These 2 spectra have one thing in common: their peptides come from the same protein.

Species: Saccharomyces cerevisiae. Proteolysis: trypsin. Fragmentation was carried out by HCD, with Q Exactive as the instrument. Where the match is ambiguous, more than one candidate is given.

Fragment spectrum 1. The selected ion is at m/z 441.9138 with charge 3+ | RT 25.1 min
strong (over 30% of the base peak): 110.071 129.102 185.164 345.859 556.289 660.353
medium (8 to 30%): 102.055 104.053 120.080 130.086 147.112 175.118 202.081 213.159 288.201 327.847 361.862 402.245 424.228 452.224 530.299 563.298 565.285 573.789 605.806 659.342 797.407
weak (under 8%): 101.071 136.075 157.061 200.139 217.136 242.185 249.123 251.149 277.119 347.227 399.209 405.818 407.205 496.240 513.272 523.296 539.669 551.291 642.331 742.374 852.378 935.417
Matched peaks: 147.112 y1 +K | 347.227 y3 +SL | 563.298 y5 +SE | 660.353 y6 +P | 797.407 y7 +H | 399.209 y7(2+) | 556.289 y10(2+) +SNL | 213.159 b2 +LV | 129.102 y1-18 | 130.086 y1-17 | 185.164 a2 | 202.081 internal SN | 251.149 internal LH | 452.224 internal SNLH | 102.055 immonium E | 110.071 immonium H
First choice: LVSNLHPSESLK, probability 0.99
Looks chimeric with: IKFEM(+15.99)EQNLR (3+, m/z 441.90): 175.118 y1 | 242.185 b2 | 288.201 y2 | 402.245 y3 | 530.299 y4 | 659.342 y5 | 935.417 y7

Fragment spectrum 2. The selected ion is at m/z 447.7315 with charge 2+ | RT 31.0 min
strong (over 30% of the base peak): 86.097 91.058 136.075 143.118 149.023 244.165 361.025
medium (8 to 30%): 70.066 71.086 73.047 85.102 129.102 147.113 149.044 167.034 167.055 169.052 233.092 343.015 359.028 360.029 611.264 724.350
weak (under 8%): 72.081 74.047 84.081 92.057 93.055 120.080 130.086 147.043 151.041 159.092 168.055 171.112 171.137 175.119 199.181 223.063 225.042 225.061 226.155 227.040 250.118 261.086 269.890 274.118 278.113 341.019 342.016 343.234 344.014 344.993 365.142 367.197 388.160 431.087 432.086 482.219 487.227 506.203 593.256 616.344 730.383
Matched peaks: 147.113 y1 +K | 367.197 y3 +GY | 482.219 y4 +D | 611.264 y5 +E | 724.350 y6 +I | 171.112 b2 +GL | 129.102 y1-18 | 130.086 y1-17 | 593.256 y5-18 | 143.118 a2 | 84.081 immonium K-17 | 86.097 immonium L/I | 136.075 immonium Y
First choice: GLIEDGYK, probability 0.90

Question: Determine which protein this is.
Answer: U3 small nucleolar RNA-associated protein 20 (UTP20, P35194).